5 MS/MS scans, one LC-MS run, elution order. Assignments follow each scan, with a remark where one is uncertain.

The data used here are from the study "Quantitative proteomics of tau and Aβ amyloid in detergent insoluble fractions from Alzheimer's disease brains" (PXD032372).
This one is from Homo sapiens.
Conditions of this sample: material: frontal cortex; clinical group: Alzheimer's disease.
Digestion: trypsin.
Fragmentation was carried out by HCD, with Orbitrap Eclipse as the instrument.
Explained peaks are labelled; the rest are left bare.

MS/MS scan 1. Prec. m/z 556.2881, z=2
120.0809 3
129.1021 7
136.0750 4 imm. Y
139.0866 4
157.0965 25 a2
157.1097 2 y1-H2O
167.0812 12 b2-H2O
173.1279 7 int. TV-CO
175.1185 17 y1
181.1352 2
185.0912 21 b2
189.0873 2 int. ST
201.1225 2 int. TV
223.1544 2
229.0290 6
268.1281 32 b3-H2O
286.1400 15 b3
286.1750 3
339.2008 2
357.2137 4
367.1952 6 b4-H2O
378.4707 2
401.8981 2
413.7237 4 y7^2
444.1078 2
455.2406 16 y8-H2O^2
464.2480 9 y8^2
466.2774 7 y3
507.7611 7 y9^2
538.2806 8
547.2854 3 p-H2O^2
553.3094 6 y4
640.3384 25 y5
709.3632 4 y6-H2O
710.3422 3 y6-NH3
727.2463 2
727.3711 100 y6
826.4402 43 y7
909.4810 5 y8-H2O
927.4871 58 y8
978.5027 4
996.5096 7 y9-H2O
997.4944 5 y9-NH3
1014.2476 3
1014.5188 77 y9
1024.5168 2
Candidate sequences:
#1 PSTVSSSYKR, 99%

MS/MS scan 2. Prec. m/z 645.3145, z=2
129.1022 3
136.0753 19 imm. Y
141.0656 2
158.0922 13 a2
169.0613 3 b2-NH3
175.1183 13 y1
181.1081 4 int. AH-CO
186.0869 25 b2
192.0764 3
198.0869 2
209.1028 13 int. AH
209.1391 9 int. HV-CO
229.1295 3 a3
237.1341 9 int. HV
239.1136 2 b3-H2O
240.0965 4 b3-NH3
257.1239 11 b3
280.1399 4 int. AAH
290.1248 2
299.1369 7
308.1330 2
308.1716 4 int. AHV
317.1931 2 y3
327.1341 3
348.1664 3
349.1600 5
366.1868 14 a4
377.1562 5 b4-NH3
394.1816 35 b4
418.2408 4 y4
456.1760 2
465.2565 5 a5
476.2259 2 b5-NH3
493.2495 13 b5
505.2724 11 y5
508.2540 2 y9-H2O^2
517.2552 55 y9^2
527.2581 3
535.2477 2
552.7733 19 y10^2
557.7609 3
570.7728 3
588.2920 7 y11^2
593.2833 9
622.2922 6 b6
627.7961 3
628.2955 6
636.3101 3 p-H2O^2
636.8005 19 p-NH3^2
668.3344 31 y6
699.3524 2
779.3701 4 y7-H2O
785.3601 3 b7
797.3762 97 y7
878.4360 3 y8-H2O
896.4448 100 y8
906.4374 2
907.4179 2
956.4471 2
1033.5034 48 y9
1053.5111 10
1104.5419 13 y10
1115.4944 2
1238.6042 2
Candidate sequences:
#1 NAAHVEYSTAAR, 99%

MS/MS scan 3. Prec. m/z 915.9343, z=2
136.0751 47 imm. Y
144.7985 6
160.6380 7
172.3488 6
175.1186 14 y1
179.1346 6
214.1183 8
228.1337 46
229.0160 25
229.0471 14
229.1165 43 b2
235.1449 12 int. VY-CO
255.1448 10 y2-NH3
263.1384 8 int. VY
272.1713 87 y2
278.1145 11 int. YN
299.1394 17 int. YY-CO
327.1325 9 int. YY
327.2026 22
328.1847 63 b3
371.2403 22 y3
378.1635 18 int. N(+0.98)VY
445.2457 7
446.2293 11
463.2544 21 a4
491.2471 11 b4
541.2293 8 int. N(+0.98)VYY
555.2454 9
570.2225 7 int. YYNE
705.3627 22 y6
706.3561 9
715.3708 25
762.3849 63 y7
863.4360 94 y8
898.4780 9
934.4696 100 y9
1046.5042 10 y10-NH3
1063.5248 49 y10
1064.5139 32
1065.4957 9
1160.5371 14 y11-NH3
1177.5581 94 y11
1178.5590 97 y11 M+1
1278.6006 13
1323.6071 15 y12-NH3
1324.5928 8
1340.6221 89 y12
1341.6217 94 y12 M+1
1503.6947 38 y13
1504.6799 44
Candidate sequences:
#1 IN(+0.98)VYYNEATGGNYVPR, 90%

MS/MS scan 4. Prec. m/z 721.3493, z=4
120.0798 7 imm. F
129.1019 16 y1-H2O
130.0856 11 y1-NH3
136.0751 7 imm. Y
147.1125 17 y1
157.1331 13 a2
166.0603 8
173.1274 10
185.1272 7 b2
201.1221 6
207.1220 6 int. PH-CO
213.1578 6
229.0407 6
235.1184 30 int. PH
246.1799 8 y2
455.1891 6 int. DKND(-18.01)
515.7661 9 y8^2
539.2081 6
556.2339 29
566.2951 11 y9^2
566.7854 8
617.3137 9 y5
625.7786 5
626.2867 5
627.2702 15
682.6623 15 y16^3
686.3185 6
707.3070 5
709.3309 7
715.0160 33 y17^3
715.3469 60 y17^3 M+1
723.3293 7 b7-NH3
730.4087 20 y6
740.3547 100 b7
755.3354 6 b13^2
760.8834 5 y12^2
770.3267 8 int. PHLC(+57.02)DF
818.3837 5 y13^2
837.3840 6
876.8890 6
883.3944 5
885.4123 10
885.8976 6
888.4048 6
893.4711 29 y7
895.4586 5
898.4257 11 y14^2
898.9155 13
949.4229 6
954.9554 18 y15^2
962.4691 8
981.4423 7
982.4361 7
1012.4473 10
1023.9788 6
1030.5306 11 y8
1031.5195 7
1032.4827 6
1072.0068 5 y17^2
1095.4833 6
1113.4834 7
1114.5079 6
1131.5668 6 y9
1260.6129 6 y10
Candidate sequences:
#1 LATDKND(-18.01)PHLC(+57.02)DFIETHYLNEQVK, 35%
#2 LATD(-18.01)KNDPHLC(+57.02)DFIETHYLNEQVK, 35%
#3 LAT(-18.01)DKNDPHLC(+57.02)DFIETHYLNEQVK, 20%

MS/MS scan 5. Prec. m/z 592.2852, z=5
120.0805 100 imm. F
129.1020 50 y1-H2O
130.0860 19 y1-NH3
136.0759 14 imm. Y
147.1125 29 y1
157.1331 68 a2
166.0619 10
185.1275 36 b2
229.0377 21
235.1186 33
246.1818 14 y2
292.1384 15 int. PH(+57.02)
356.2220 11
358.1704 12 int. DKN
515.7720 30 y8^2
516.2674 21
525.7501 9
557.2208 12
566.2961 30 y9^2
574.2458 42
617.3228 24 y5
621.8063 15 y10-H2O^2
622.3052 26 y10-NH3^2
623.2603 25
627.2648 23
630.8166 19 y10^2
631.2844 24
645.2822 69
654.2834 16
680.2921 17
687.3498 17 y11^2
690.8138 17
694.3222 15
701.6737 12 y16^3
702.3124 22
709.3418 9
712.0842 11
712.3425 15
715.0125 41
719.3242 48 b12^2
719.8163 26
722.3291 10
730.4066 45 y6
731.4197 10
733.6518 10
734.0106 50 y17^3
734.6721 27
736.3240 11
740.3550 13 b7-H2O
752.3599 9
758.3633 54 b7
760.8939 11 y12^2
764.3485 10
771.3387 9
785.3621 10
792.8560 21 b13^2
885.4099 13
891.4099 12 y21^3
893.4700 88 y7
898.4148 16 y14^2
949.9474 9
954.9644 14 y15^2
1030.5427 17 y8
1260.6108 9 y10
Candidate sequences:
#1 LATDKNDPH(+57.02)LC(+57.02)DFIETHYLNEQVK, 70%